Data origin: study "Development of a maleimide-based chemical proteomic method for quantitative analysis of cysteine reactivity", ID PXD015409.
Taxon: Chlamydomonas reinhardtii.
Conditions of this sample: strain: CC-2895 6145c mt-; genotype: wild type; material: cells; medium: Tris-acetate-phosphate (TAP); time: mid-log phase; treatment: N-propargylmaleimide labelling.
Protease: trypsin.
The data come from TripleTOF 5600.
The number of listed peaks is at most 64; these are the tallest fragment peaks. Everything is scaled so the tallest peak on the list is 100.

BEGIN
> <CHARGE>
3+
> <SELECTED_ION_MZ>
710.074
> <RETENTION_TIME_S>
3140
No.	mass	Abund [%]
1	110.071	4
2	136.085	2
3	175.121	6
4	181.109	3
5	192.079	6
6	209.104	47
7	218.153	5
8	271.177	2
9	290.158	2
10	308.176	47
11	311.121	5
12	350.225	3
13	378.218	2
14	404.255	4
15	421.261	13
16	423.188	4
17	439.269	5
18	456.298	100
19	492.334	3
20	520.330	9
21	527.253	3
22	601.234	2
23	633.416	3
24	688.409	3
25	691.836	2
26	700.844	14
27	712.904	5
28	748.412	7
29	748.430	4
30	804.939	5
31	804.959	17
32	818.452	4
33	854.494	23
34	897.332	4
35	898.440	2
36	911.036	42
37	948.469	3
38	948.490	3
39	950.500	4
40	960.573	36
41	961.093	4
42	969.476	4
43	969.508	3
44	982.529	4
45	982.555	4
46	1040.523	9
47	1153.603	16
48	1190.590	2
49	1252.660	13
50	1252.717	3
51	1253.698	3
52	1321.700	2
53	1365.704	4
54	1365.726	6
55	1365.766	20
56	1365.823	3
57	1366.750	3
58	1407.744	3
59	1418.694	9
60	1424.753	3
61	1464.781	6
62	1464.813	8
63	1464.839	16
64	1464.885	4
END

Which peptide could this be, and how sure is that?
AHVIVIAATNRPNSIDPALR
Posterior probability: 0.99

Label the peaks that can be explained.
Imm-H = 110.071, y1 = 175.121, a2 = 181.109, b2 = 209.104, y2-NH3 = 271.177, b3-H2O = 290.158, b3 = 308.176, internal-HVI = 350.225, b4 = 421.261, y4-NH3 = 439.269, y4 = 456.298, a5 = 492.334, b5 = 520.330, internal-PNSID = 527.253, b6 = 633.416, y13^2 = 712.904, y14^2 = 748.412, y15^2 = 804.939, y16^2 = 854.494, y17^2 = 911.036, y18^2 = 960.573, y9 = 982.529, y11 = 1252.660, y13-NH3 = 1407.744, y13 = 1424.753

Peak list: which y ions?
y1, y4, y9, y11, y13, y14, y15, y16, y17 and y18.

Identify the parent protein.
Uncharacterized protein (CHLRE_06g269950v5, A8HW56), residues 346 to 365.